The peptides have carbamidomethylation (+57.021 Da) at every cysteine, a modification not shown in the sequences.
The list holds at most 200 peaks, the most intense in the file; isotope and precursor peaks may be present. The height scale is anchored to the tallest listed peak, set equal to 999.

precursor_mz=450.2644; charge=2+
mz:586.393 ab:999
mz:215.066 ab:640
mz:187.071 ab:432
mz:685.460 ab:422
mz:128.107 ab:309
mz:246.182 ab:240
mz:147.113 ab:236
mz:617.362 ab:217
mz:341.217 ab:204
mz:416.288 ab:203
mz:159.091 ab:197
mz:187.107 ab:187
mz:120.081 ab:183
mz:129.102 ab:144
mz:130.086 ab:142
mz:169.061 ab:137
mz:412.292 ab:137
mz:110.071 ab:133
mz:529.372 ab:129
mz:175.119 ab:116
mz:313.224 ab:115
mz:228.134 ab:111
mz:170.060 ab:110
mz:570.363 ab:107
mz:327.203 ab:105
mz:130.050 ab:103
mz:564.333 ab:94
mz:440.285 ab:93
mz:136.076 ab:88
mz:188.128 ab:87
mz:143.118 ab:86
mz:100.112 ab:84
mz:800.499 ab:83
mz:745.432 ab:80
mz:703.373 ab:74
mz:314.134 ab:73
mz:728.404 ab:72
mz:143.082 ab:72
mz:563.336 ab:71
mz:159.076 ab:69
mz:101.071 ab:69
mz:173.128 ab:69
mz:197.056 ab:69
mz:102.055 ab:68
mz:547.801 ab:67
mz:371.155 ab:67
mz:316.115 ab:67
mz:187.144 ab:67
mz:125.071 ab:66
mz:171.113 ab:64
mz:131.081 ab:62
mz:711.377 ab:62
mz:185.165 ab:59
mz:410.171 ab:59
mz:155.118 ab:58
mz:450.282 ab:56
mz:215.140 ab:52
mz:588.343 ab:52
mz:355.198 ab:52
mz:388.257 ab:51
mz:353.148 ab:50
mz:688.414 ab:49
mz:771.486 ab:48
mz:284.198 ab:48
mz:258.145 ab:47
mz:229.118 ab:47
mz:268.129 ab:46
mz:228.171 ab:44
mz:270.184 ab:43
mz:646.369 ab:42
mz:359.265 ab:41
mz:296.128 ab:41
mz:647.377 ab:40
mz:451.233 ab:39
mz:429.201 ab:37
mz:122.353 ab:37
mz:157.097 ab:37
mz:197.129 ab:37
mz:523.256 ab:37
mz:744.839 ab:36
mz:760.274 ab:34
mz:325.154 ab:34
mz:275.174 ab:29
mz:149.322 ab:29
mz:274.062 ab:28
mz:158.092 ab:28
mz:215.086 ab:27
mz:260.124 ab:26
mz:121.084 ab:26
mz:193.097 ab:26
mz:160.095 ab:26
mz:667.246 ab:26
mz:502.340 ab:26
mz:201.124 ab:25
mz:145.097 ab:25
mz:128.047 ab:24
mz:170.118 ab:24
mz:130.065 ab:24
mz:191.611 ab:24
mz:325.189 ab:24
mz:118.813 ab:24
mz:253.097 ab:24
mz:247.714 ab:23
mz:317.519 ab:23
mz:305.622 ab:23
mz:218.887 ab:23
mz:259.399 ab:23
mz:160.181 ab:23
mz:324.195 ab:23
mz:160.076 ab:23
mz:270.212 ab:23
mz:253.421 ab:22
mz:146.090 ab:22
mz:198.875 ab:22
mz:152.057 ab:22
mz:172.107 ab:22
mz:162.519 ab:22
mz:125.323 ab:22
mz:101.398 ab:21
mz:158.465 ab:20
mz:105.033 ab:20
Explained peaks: y1 (147.113) | y2 (246.182) | y3 (359.265) | y4 (416.288) | y5 (529.372) | y6 (586.393) | y7 (685.460) | b2 (215.066) | b3 (314.134) | b4 (371.155) | y1-H2O (129.102) | y1-NH3 (130.086) | y2-H2O (228.171) | b2-H2O (197.056) | b3-H2O (296.128) | b4-H2O (353.148) | b6-H2O (523.256) | a2 (187.071) | GL-CO internal (143.118) | VG internal (157.097) | GL internal (171.113) | GLG internal (228.134) | VGL internal (270.184) | LGL internal (284.198) | VGLG internal (327.203) | GLGL internal (341.217)
Peptide call: (+42.01)-GDVGLGLVK
Match probability: 0.99
Formula: C40H70N10O13; Calculated monoisotopic mass: 898.5124 Da; Error: +2.1 ppm; Protein match: Staphylococcal nuclease domain-containing protein 1 (SND1, Q7KZF4); Position in protein: 849-857; Species: Homo sapiens; Measured neutral mass: 898.514 Da

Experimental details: The sample is from Homo sapiens. Digestion of the proteins employed trypsin. Fragmentation type: HCD.